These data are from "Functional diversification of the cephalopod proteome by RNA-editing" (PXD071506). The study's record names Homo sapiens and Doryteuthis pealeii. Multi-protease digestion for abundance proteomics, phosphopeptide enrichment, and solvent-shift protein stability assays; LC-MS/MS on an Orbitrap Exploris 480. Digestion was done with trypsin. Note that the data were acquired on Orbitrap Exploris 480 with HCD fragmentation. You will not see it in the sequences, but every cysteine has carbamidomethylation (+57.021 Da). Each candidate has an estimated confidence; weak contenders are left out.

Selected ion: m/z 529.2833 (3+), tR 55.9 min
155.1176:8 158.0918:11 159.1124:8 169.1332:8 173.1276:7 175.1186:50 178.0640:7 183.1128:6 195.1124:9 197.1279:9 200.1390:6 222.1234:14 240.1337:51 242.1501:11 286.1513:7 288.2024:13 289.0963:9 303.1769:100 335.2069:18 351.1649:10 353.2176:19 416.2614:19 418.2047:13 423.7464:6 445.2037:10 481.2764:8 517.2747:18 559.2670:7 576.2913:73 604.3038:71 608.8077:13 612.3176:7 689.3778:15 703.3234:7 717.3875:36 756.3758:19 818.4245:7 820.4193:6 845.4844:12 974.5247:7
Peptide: [Gln->pyro-Glu]-QKLQMEKLSVDQR (prob. 0.99)
Modified residues: cyclisation to pyroglutamate on the N-terminus | Molecular formula: C67H116N20O22S | Precursor mass error: -0.8 ppm | Share of listed intensity explained: 63% | Backbone bonds with an ion: 11 of 12 | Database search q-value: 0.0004 | Observed mass: 1584.828 Da | Stretches of unproven order: Q1-K2
Peak annotations:
y1	175.1186
y2	303.1769
y3	418.2047
y4	517.2747
y5	604.3038
y6	717.3875
y7	845.4844
y8	974.5247
b2	240.1337
b3	353.2176
b4	481.2764
b5	612.3176
y1-NH3	158.0918
y2-NH3	286.1513
y10-NH3++	608.8077
b2-H2O	222.1234
b3-H2O	335.2069
int(LQ)	242.1501